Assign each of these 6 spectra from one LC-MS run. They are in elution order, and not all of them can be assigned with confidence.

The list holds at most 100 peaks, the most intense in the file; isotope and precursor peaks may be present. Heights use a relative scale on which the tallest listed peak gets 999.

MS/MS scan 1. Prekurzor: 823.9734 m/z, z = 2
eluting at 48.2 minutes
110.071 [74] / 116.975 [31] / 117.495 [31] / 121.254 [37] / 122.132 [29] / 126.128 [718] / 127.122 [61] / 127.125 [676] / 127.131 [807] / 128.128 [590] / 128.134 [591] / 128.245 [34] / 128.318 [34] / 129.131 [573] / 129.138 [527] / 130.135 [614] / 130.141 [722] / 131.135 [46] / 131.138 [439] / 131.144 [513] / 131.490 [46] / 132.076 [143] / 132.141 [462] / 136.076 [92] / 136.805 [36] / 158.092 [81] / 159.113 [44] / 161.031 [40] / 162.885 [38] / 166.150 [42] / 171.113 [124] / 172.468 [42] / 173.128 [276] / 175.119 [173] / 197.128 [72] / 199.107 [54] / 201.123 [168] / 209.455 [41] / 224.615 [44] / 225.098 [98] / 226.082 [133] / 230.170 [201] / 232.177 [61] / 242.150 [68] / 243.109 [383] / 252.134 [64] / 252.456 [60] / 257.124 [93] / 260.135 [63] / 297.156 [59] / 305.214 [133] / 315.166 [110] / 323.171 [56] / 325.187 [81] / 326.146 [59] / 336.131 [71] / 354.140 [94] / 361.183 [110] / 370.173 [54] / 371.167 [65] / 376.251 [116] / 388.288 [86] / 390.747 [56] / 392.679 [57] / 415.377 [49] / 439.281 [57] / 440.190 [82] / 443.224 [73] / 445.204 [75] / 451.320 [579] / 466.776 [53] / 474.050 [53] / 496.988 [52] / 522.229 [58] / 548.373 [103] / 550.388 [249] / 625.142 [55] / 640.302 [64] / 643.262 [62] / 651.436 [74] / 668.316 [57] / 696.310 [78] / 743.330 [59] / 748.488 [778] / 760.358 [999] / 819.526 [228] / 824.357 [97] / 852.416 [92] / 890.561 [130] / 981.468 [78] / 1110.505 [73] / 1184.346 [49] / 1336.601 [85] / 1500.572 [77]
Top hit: TVNQQSVAAPTVK[TMTpro]
Probability correct: 0.99
Could also be: none
Mods: a TMTpro tag on K13; Precursor mass error: -0.1 ppm; Source protein: Protein PRRC2C (Prrc2c, Q3TLH4); Measured neutral mass: 1645.932 Da; Stretches of unproven order: T1-V2, Q5-V7
Interpreted peaks: 126.128 is tag reporter; 127.122 is tag reporter; 127.125 is tag reporter; 127.131 is tag reporter; 128.128 is tag reporter; 128.134 is tag reporter; 129.131 is tag reporter; 129.138 is tag reporter; 130.135 is tag reporter; 130.141 is tag reporter; 131.135 is tag reporter; 131.138 is tag reporter; 131.144 is tag reporter; 132.141 is tag reporter; 173.128 is a2; 201.123 is b2; 242.150 is int(VAA); 297.156 is b3-H2O; 305.214 is whole tag; 315.166 is b3; 371.167 is int(NQQ); 443.224 is b4; 451.320 is y1; 550.388 is y2; 640.302 is b6-H2O; 651.436 is y3; 748.488 is y4; 819.526 is y5; 890.561 is y6

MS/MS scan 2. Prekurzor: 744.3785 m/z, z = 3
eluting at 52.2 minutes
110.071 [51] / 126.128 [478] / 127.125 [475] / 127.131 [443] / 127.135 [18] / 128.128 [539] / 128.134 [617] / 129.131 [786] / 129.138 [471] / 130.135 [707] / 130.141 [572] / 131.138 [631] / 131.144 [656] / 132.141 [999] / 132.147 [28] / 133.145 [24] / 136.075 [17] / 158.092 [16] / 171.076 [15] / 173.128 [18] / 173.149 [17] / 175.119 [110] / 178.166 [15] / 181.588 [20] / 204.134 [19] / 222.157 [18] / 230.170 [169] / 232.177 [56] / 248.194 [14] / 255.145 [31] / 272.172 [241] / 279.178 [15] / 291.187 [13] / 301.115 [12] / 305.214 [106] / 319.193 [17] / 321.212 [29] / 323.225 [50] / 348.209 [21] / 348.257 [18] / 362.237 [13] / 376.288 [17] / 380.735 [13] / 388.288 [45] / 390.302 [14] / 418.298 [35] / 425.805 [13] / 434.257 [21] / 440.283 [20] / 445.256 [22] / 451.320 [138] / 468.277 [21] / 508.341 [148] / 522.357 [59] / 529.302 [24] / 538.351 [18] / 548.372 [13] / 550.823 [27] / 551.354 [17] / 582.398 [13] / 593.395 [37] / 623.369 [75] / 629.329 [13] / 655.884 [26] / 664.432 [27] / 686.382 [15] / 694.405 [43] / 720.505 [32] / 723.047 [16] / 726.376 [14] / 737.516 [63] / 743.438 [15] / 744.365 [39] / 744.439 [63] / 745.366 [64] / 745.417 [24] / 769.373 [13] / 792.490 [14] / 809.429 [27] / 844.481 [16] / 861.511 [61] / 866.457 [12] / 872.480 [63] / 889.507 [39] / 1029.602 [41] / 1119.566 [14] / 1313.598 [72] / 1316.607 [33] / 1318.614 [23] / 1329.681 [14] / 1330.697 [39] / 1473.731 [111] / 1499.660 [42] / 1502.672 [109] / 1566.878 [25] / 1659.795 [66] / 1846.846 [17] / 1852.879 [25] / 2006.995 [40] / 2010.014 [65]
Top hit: [TMTpro]-LGREEPAM[Oxidation]SMDAN[Deamidated]GK[TMTpro]
Probability correct: 0.50
Could also be: [TMTpro]-LGREEPAMSM[Oxidation]DAN[Deamidated]GK[TMTpro] (0.50)
Source protein: Coatomer subunit beta' (Copb2, O55029); Measured neutral mass: 2230.114 Da
Interpreted peaks under the best match: 126.128 is tag reporter; 127.125 is tag reporter; 127.131 is tag reporter; 127.135 is tag reporter; 128.128 is tag reporter; 128.134 is tag reporter; 129.131 is tag reporter; 129.138 is tag reporter; 130.135 is tag reporter; 130.141 is tag reporter; 131.138 is tag reporter; 131.144 is tag reporter; 132.141 is tag reporter; 132.147 is tag reporter; 133.145 is tag reporter; 305.214 is whole tag; 380.735 is b4 2+; 390.302 is a1; 418.298 is b1; 445.256 is b5 2+; 451.320 is y1; 508.341 is y2; 529.302 is b7 2+; 623.369 is y3; 694.405 is y4; 723.047 is parent-CH4SO 3+; 769.373 is b11 2+; 809.429 is y5; 861.511 is a5; 872.480 is b5-NH3; 889.507 is b5; 1473.731 is b11-CH4SO; 1659.795 is b13-CH4SO

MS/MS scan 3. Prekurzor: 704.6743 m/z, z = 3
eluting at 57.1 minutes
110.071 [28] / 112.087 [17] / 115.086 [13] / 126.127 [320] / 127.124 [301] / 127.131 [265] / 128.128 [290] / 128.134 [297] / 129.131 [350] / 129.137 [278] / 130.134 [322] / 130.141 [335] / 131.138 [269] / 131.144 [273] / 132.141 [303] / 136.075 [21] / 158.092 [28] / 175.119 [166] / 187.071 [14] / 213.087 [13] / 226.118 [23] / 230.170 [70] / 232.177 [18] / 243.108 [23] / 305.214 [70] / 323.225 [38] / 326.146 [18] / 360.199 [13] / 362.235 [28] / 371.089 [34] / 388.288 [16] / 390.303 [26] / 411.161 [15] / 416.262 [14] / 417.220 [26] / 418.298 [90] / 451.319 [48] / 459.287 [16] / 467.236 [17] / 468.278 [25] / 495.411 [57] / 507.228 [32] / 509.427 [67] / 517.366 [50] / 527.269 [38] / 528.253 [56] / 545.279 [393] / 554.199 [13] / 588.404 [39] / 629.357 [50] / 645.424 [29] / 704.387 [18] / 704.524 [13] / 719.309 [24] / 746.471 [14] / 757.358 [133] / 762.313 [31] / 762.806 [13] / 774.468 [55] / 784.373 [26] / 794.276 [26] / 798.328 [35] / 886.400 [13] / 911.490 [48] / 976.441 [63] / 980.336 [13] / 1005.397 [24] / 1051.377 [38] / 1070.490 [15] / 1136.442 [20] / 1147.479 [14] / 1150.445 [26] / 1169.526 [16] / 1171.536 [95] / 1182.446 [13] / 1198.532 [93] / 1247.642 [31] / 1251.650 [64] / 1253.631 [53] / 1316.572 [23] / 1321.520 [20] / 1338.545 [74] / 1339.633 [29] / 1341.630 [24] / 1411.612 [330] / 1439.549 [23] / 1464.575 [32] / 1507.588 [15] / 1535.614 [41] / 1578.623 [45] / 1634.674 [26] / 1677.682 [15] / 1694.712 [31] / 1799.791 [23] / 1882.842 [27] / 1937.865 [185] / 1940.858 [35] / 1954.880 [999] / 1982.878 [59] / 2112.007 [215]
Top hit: [TMTpro]-LVAGEMGQNEPDQGGQR and a sodium ion in place of a proton (+21.982 Da), position not fixed by the fragments
Probability correct: 0.90
Could also be: none
Source protein: 3-hydroxyacyl-CoA dehydrogenase type-2 (Hsd17b10, O08756); Measured neutral mass: 2111.001 Da
Interpreted peaks: 112.087 is imm R-NH3; 126.127 is tag reporter; 127.124 is tag reporter; 127.131 is tag reporter; 128.128 is tag reporter; 128.134 is tag reporter; 129.131 is tag reporter; 129.137 is tag reporter; 130.134 is tag reporter; 130.141 is tag reporter; 131.138 is tag reporter; 131.144 is tag reporter; 132.141 is tag reporter; 158.092 is y1-NH3; 175.119 is y1; 243.108 is int(QGG); 305.214 is whole tag; 360.199 is y3; 390.303 is a1; 417.220 is y4; 418.298 is b1; 517.366 is b2; 528.253 is y5-NH3; 545.279 is y5; 588.404 is b3; 645.424 is b4; 757.358 is y7; 798.328 is y15 2+; 886.400 is y8; 1316.572 is y12; 1507.588 is y14-NH3; 1578.623 is y15-NH3; 1677.682 is y16-NH3; 1694.712 is y16; 2112.007 is parent

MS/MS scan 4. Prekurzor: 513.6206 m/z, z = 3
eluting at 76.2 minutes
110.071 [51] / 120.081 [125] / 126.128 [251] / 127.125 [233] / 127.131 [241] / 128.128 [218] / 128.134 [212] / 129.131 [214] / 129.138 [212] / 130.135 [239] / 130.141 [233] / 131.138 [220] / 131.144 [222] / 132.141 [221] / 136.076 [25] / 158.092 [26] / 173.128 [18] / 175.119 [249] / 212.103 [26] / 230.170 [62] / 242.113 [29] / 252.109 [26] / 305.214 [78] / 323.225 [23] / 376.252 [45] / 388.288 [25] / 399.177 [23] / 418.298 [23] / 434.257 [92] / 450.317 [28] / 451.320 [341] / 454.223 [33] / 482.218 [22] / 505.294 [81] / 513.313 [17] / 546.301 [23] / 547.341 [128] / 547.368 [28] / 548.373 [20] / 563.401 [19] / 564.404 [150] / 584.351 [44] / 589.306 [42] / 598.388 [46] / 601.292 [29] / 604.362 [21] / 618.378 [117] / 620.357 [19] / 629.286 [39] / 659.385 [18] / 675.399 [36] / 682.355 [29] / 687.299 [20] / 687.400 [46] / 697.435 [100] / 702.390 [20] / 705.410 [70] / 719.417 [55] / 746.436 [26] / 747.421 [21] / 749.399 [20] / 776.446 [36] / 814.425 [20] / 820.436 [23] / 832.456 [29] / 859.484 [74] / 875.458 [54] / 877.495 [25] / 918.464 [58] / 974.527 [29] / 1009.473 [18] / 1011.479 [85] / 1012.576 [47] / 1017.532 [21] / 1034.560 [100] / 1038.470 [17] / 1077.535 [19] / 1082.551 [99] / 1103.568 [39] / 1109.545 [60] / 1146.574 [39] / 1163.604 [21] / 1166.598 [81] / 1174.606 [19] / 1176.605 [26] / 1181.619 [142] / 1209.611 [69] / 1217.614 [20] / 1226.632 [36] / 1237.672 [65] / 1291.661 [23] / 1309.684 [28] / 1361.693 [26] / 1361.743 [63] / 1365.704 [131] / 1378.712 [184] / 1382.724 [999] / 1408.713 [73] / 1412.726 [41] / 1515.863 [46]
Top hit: [TMTpro]-AEVSELPNVVR, carrying a sodium ion in place of a proton (+21.982 Da) at an undetermined site
Probability correct: 0.90
Could also be: none
Source protein: Glycine--tRNA ligase (Gars1, Q9CZD3); Measured neutral mass: 1537.840 Da
Interpreted peaks: 126.128 is tag reporter; 127.125 is tag reporter; 127.131 is tag reporter; 128.128 is tag reporter; 128.134 is tag reporter; 129.131 is tag reporter; 129.138 is tag reporter; 130.135 is tag reporter; 130.141 is tag reporter; 131.138 is tag reporter; 131.144 is tag reporter; 132.141 is tag reporter; 158.092 is y1-NH3; 175.119 is y1; 305.214 is whole tag; 376.252 is b1; 505.294 is b2; 584.351 is y5; 604.362 is b3; 697.435 is y6; 918.464 is y8-NH3; 1017.532 is y9-NH3; 1034.560 is y9; 1146.574 is y10-NH3; 1163.604 is y10; 1166.598 is b8

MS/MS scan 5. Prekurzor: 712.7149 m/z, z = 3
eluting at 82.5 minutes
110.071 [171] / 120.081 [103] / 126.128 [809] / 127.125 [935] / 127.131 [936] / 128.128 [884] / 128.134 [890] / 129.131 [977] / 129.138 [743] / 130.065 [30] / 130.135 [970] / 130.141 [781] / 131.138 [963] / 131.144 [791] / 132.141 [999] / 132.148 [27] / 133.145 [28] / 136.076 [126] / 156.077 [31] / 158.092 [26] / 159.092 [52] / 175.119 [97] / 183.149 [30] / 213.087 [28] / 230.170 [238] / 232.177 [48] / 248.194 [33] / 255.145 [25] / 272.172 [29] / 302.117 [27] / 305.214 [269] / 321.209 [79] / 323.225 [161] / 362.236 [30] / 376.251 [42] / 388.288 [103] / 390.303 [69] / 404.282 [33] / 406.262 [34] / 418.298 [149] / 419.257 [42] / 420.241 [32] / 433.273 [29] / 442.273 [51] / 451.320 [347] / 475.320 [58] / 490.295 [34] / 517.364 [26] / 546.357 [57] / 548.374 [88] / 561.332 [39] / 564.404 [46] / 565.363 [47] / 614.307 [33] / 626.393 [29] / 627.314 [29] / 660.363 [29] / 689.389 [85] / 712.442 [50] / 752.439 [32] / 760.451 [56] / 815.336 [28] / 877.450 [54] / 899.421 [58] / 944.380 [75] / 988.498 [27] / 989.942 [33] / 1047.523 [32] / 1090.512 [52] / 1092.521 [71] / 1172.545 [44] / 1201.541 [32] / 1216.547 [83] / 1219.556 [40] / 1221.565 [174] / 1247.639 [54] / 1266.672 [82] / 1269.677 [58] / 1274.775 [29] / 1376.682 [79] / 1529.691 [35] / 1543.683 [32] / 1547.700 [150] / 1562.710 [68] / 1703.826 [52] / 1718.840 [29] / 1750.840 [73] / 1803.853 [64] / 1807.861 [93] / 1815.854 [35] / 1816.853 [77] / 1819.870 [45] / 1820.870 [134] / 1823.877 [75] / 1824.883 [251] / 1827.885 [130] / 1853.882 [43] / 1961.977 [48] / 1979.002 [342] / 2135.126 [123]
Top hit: [TMTpro]-LGAVDESLSEETQK[TMTpro] with a sodium ion in place of a proton (+21.982 Da); the site is not settled
Probability correct: 0.40
Could also be: none
Measured neutral mass: 2135.123 Da
Interpreted peaks: 126.128 is tag reporter; 127.125 is tag reporter; 127.131 is tag reporter; 128.128 is tag reporter; 128.134 is tag reporter; 129.131 is tag reporter; 129.138 is tag reporter; 130.135 is tag reporter; 130.141 is tag reporter; 131.138 is tag reporter; 131.144 is tag reporter; 132.141 is tag reporter; 132.148 is tag reporter; 133.145 is tag reporter; 305.214 is whole tag; 390.303 is a1; 418.298 is b1; 451.320 is y1; 475.320 is b2; 546.357 is b3; 760.451 is b5; 1047.523 is y6; 1247.639 is y8; 1376.682 is y9; 1718.840 is y13

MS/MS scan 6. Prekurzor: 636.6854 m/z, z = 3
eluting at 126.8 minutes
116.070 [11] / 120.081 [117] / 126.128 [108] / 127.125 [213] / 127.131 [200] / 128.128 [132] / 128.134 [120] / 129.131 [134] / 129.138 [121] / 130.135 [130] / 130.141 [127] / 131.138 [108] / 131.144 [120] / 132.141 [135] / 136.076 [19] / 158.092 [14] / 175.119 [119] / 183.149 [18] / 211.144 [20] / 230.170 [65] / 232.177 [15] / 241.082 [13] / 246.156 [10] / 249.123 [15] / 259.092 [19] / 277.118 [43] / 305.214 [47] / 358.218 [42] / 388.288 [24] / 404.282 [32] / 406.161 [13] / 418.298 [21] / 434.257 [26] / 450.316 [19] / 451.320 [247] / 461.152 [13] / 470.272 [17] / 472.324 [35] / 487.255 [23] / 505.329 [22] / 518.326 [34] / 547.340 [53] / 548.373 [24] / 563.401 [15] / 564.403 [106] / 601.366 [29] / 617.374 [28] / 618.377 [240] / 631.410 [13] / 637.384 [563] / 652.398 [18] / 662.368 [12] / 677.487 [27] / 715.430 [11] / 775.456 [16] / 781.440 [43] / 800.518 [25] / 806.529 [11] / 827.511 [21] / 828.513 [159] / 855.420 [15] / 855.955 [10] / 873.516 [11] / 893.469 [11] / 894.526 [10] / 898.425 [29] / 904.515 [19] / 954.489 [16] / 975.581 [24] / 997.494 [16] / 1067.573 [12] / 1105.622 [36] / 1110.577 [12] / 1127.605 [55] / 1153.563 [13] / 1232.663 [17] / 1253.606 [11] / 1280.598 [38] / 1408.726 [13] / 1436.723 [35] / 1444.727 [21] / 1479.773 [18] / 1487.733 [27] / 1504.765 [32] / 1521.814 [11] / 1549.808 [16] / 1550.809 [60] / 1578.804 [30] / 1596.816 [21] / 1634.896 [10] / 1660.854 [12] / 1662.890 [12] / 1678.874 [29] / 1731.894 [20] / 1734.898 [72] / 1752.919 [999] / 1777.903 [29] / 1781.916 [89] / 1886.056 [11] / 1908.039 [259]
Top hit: [TMTpro]-VTFELVYEELLAR with a sodium ion in place of a proton (+21.982 Da); the site is not settled
Probability correct: 0.90
Could also be: none
Source protein: Inter-alpha-trypsin inhibitor heavy chain H4 (ITIH4, Q3T052); Measured neutral mass: 1907.034 Da
Interpreted peaks: 120.081 is imm F; 126.128 is tag reporter; 127.125 is tag reporter; 127.131 is tag reporter; 128.128 is tag reporter; 128.134 is tag reporter; 129.131 is tag reporter; 129.138 is tag reporter; 130.135 is tag reporter; 130.141 is tag reporter; 131.138 is tag reporter; 131.144 is tag reporter; 132.141 is tag reporter; 136.076 is imm Y; 158.092 is y1-NH3; 175.119 is y1; 246.156 is y2; 305.214 is whole tag; 404.282 is b1; 472.324 is y4; 505.329 is b2; 601.366 is y5; 652.398 is b3; 781.440 is b4; 894.526 is b5; 898.425 is y7-NH3; 975.581 is b6-H2O; 997.494 is y8-NH3; 1110.577 is y9-NH3; 1127.605 is y9; 1408.726 is a9; 1436.723 is b9; 1487.733 is y12-NH3; 1504.765 is y12; 1521.814 is a10; 1549.808 is b10; 1634.896 is a11; 1662.890 is b11; 1908.039 is parent

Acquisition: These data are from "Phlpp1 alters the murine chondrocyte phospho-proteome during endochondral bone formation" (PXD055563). The sample material stems from Mus musculus. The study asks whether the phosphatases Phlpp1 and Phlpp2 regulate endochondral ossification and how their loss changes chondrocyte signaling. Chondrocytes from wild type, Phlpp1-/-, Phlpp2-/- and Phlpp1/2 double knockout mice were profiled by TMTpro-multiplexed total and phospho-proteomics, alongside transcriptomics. Experimental condition: material: chondrocytes; extract: total protein (unenriched); fraction: 08. Digestion enzyme: trypsin. The data come from Orbitrap Fusion Lumos.